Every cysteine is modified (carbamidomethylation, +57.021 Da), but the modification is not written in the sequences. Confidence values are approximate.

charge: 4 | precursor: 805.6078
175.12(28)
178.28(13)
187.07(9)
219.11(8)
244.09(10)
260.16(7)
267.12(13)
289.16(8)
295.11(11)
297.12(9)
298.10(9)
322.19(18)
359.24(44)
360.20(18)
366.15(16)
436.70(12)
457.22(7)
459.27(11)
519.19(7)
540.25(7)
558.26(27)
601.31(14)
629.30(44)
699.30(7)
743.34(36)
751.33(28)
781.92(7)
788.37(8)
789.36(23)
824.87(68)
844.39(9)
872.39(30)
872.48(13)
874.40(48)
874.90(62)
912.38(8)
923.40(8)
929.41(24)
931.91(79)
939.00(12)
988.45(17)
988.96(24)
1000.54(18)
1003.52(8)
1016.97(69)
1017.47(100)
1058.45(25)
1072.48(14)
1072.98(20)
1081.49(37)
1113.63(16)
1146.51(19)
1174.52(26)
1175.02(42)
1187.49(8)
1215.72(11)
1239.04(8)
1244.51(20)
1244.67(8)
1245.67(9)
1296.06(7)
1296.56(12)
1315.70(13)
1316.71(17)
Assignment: REGNTANEGEEGLDVFSW(+3.99)TEEEEREFR [75%]
Labelled peaks: 175.12 -> y(1), 322.19 -> y(2), 751.33 -> y(11)(2+), 824.87 -> y(12)(2+), 874.40 -> y(13)(2+), 931.91 -> y(14)(2+), 988.45 -> y(15)(2+), 1016.97 -> y(16)(2+), 1081.49 -> y(17)(2+), 1174.52 -> y(19)(2+), 1239.04 -> y(20)(2+), 1296.06 -> y(21)(2+), 457.22 -> b(4), 558.26 -> b(5), 629.30 -> b(6), 743.34 -> b(7), 872.39 -> b(8), 436.70 -> b(8)(2+), 929.41 -> b(9), 1058.45 -> b(10), 1187.49 -> b(11), 1244.51 -> b(12), 699.30 -> y(10)-17(2+), 923.40 -> y(14)-17(2+), 1072.48 -> y(17)-18(2+), 1072.98 -> y(17)-17(2+), 540.25 -> b(5)-18, 912.38 -> b(9)-17, 601.31 -> a(6), 844.39 -> a(8), 187.07 -> EG internal, 244.09 -> NE internal, 874.90 -> y(13)(2+) iso1, 988.96 -> y(15)(2+) iso1, 1017.47 -> y(16)(2+) iso1, 1175.02 -> y(19)(2+) iso1, 1296.56 -> y(21)(2+) iso1

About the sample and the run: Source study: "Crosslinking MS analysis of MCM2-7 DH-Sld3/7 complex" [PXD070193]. This one is from Saccharomyces cerevisiae. The sample: run type: fraction series; material: purified MCM2-7 double hexamer-Sld3/Sld7 protein complex; treatment: BS3 crosslinking; dose: 5 mM BS3; extract: tryptic peptides, size exclusion enriched crosslinked peptides; fraction: SEC fraction 9. The protease here was trypsin. Data were collected on Orbitrap Fusion Lumos.